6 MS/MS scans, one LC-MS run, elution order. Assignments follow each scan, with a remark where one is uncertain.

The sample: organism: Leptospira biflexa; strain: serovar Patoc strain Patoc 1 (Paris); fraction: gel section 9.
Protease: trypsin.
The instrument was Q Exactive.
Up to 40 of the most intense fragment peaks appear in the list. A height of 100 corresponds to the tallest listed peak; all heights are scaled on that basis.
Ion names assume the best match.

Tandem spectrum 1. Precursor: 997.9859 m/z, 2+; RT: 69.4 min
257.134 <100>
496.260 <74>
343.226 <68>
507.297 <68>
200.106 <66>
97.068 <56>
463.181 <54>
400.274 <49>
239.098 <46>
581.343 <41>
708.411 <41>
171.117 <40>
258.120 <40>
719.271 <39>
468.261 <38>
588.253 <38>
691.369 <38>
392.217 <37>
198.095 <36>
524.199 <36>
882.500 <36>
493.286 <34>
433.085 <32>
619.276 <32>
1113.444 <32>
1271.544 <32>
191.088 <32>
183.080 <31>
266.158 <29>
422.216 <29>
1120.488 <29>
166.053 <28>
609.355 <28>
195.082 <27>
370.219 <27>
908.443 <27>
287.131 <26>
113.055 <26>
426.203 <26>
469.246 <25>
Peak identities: [(1113.444, "y10"), (200.106, "b2 +AQ"), (257.134, "b3 +G"), (370.219, "b4 +I"), (882.500, "b10"), (183.080, "b2-NH3"), (496.260, "b6-H2O"), (609.355, "b7-H2O"), (708.411, "b8-H2O")]
Proposed peptide: AQGIGSIVVGDENYGEGSSR
Confidence: weak

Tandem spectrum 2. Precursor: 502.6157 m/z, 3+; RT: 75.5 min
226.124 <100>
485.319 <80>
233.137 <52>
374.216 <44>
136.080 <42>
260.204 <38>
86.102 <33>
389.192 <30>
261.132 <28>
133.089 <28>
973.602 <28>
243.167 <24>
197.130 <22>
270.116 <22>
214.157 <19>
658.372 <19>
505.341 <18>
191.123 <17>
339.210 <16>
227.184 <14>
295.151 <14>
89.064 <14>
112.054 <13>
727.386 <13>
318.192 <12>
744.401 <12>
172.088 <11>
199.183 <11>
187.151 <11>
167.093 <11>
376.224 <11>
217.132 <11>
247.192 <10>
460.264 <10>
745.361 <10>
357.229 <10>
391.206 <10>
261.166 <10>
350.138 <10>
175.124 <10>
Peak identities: [(260.204, "y2 +LK"), (485.319, "y4 +PQ"), (243.167, "y4²⁺"), (227.184, "b2 +LL"), (374.216, "b3 +M[+15.9949]"), (744.401, "b6 +IQE"), (745.361, "y6-NH3"), (727.386, "b6-NH3"), (86.102, "a1"), (199.183, "a2"), (339.210, "int(PQL)"), (389.192, "int(M[+15.9949]IQ)"), (136.080, "Y immonium")]
Proposed peptide: LLM[+15.9949]IQENYPQLK
Confidence: strong

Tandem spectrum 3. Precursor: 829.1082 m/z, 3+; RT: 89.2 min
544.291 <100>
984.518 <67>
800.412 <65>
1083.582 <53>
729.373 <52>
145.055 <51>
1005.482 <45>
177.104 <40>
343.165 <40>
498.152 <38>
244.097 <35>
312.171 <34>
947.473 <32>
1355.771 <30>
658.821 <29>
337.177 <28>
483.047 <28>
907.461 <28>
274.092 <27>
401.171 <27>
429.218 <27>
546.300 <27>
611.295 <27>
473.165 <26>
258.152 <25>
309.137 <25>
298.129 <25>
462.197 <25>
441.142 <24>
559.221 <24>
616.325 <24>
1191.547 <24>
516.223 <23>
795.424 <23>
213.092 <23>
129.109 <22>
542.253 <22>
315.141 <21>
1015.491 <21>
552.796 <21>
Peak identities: [(544.291, "y5"), (729.373, "y7 +NA"), (800.412, "y8 +A"), (947.473, "y9 +F"), (258.152, "b3 +SGL"), (984.518, "b10"), (1083.582, "b11 +V"), (429.218, "y4-H2O"), (795.424, "b8-NH3"), (244.097, "int(GEG)"), (343.165, "int(VGEG)"), (401.171, "int(DIDG)"), (542.253, "int(PTDID)")]
Proposed peptide: SGLKPTDIDGVIVGEGFANAPNSAR
Confidence: strong

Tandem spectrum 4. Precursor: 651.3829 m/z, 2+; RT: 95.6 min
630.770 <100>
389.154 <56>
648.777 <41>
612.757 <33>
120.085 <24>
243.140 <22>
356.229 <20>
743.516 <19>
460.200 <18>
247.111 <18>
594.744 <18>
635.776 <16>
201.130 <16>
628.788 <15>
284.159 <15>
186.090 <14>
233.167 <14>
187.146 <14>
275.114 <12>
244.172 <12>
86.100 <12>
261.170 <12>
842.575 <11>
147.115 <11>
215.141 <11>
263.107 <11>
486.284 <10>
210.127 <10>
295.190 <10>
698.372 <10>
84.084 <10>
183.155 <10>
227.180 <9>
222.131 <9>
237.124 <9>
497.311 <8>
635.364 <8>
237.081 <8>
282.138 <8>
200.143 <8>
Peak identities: [(147.115, "y1 +K"), (743.516, "y6"), (842.575, "y7 +V"), (275.114, "b2 +[-17.0265]-QY"), (389.154, "b3 +N"), (460.200, "b4 +A"), (247.111, "a2"), (84.084, "K-NH3 immonium"), (86.100, "L/I immonium")]
Proposed peptide: [-17.0265]-QYNAVIEILKK
Confidence: strong

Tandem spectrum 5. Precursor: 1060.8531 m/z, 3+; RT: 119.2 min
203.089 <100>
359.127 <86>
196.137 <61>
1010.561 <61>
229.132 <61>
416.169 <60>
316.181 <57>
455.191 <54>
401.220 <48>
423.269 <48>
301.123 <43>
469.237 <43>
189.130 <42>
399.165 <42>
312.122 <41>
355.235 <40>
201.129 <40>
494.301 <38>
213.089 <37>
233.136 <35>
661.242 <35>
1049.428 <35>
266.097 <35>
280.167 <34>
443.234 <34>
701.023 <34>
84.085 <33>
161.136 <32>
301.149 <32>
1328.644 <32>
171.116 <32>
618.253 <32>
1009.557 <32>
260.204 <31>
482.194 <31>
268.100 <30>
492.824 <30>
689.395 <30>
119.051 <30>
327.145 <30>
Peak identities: [(260.204, "y2 +IK"), (423.269, "y3 +Y"), (494.301, "y4 +A")]
Proposed peptide: LLNEDPDTEGIVM[+15.9949]IGEIGGTSEEEAAAYIK
Confidence: weak

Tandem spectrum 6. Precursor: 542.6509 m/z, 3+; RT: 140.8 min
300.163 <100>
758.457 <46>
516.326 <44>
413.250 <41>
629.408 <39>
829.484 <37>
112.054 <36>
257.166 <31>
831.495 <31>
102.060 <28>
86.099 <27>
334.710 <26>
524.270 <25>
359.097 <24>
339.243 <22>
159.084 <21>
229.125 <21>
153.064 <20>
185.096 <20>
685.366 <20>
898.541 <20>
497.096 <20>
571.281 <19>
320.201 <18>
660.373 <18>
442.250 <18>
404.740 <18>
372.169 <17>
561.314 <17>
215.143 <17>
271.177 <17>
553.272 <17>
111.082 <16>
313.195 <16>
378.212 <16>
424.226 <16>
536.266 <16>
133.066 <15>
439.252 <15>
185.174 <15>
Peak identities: [(516.326, "y4"), (629.408, "y5 +L"), (758.457, "y6 +E"), (829.484, "y7 +A"), (442.250, "b5"), (571.281, "b6 +E"), (257.166, "y2-NH3"), (424.226, "b5-H2O"), (553.272, "b6-H2O"), (102.060, "a1"), (300.163, "int(LGE)"), (313.195, "int(AALG)"), (413.250, "int(LGEL)"), (86.099, "L/I immonium")]
Proposed peptide: EAALGELIAELELVR
Confidence: strong